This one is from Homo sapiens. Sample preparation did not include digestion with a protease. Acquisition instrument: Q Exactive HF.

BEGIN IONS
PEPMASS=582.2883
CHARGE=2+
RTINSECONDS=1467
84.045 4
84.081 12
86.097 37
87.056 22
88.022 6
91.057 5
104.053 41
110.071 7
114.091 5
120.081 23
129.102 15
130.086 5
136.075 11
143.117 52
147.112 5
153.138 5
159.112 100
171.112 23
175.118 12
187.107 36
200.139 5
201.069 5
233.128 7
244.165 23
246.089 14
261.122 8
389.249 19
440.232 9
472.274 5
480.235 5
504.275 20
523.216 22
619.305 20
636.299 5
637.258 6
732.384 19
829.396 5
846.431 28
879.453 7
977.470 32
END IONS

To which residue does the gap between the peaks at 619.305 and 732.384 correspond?
Gap: 113.079 | Match: leucine or isoleucine (L/I) | Residue mass: 113.084

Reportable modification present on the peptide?
Nope.

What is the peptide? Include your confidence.
  SVMNLDDLTR (99%)

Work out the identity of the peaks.
a2 159.112, immonium M 104.053, immonium L/I 86.097, b2 187.107, y8 977.470, y7 846.431, immonium N 87.056, y5 619.305, y4 504.275, y3 389.249, y6 732.384, int. MN 246.089, y1 175.118, y8-H2O(2+) 480.235, y7-NH3 829.396

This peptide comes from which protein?
Guanylate cyclase soluble subunit beta-1 (GUCY1B1, Q02153), residues 326 to 335.

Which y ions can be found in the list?
y1, y3, y4, y5, y6, y7 and y8.

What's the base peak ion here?
The peak at m/z 159.112 is the ion a2, which here means the first 2 residues (SV), charge 1+, minus CO.

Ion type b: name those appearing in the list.
b2.